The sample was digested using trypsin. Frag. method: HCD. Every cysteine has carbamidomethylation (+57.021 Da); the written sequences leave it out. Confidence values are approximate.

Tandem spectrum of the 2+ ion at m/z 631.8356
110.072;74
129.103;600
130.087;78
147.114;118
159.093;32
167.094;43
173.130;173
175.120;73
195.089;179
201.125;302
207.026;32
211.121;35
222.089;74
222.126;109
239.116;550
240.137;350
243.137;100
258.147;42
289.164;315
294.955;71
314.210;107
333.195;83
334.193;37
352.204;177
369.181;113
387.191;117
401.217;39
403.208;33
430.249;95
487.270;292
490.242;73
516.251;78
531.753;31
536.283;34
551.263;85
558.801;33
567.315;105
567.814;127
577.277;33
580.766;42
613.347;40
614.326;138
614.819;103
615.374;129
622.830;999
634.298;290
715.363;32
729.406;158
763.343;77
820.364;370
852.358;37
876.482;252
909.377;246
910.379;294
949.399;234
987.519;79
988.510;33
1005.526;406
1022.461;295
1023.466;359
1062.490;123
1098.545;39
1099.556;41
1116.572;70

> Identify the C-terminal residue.
Residue: lysine (K).

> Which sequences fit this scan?
EKEFNKGPWK, high, 99%

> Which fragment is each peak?
* 147.11 = y1
* 333.20 = y2
* 430.25 = y3
* 487.27 = y4
* 729.41 = y6
* 876.48 = y7
* 1005.53 = y8
* 567.32 = y9²⁺
* 258.15 = b2
* 387.19 = b3
* 129.10 = y1-H2O
* 130.09 = y1-NH3
* 987.52 = y8-H2O
* 558.80 = y9-NH3²⁺
* 240.14 = b2-H2O
* 369.18 = b3-H2O
* 516.25 = b4-H2O
* 1098.55 = b9-H2O
* 622.83 = precursor-H2O²⁺
* 159.09 = imm W
* 567.81 = y9²⁺ iso1
* 1099.56 = b9-H2O iso1

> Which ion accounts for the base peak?
Peak m/z 622.830 -> precursor-H2O²⁺: the whole peptide after loss of water.

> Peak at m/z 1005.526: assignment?
The signal at m/z 1005.526 is annotated y8: the last 8 residues (EFNKGPWK), charge 1+.

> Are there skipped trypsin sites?
2 left uncut: after K2 and K6.

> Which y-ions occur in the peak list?
y1, y2, y3, y4, y6, y7, y8 and y9.